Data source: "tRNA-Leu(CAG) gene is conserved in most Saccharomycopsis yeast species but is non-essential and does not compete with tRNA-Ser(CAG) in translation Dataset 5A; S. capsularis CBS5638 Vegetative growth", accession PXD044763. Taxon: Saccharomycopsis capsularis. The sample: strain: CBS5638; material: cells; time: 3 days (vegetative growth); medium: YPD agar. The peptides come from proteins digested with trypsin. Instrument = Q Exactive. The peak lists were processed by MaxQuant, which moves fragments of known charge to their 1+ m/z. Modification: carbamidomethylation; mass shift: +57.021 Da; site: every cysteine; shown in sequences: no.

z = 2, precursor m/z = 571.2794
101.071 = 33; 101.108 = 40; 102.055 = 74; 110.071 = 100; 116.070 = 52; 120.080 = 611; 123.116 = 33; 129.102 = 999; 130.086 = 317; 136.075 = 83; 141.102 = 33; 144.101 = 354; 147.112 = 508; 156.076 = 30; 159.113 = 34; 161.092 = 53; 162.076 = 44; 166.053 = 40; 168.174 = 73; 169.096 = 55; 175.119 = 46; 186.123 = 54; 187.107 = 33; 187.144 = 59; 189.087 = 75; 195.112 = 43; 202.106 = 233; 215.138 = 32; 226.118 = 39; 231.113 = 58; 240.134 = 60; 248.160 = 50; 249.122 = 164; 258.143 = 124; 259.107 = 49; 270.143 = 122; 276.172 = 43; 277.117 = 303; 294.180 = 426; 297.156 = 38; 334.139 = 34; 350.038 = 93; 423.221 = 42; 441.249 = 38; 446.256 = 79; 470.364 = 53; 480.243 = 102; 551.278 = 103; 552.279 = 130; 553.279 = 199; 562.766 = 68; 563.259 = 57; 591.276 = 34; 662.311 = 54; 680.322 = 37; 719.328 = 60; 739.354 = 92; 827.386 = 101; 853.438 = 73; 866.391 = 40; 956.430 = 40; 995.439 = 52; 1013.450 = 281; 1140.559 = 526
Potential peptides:
  KGEFEAGFEK (firm, 99%)
Calculated mass: 1140.5451 Da
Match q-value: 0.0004
Neutral mass: 1140.544 Da
Residues the ladder does not order: none
Annotated peaks:
129.102,y1-18
120.080,F immonium
147.112,y1
130.086,y1-17
1013.450,y9
258.143,y2-18
551.278,y5
480.243,y4
827.386,y7
102.055,E immonium
562.766,precursor-17^2
719.328,b7
169.096,b2-17
186.123,b2
662.311,b6
995.439,b9
423.221,y3
866.391,b8
956.430,y8
101.108,a1
297.156,b3-18
680.322,y6
334.139,int. GEF
591.276,b5